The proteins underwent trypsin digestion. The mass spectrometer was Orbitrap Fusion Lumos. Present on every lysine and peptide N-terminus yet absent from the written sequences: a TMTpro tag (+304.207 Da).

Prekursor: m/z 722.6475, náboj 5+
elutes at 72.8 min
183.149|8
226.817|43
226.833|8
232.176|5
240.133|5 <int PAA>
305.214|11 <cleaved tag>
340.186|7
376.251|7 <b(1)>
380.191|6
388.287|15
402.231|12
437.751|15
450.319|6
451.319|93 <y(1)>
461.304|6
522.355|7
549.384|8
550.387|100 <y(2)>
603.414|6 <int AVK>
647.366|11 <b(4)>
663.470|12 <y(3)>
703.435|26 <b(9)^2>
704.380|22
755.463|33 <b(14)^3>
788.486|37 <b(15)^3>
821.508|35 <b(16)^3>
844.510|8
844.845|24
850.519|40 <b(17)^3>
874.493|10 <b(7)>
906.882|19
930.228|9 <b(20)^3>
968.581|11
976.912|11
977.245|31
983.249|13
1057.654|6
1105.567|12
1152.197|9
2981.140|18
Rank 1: AVGDGVAVKPTDKIVVSPAAGTIVK
Probability: 0.99
PTMs: only the fixed ones | Elemental formula: C139[13C]28H286N32[15N]8O45 | Monoisotopic mass: 3608.2023 Da | Mass error: -0.3 ppm | Intensity explained: 57% | Bond coverage: 12 of 24 | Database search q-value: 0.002 | Residues whose order the peaks leave open: V2-D4, G5-A7, V8-K9, P10-I14, P18-A20, G21-T22